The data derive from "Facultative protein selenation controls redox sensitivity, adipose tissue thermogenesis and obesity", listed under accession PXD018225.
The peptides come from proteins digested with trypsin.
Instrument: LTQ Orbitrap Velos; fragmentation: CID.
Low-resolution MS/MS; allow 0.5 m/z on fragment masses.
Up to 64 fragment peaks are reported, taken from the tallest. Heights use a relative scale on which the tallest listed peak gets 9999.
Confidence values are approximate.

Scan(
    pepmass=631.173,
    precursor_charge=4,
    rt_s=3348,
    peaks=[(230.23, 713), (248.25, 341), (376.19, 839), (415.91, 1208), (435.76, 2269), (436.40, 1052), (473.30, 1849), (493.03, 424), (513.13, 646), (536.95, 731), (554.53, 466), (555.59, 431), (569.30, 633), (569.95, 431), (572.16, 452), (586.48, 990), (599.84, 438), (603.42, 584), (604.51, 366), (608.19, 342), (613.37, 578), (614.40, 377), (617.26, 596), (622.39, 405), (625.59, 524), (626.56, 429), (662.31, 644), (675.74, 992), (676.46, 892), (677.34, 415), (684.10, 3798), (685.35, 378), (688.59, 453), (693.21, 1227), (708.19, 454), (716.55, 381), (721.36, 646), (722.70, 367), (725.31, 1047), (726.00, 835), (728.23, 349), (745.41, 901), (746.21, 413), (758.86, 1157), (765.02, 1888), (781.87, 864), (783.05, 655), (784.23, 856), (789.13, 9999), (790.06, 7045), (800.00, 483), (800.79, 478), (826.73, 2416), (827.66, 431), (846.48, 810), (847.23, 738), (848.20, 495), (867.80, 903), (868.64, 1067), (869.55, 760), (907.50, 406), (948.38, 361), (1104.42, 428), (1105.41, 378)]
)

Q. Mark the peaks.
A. y1 +K(+229.16) 376.19; y2 +P 473.30; y3^2 +K(+229.16) 415.91; y6^2 +VLE 586.48; y8^2 +NV 693.21; y11^2 +PGL 826.73; b4^2 435.76; b9^2 675.74; b10^2 +V 725.31; b11^2 +L 781.87; b12^2 +E 846.48; b13^3 or y8-18^2 684.10

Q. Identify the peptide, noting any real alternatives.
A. (+229.16)-GLLK(+229.16)PGLNVVLEK(+229.16)PK(+229.16)
Reliability: 99%
Other possibilities: none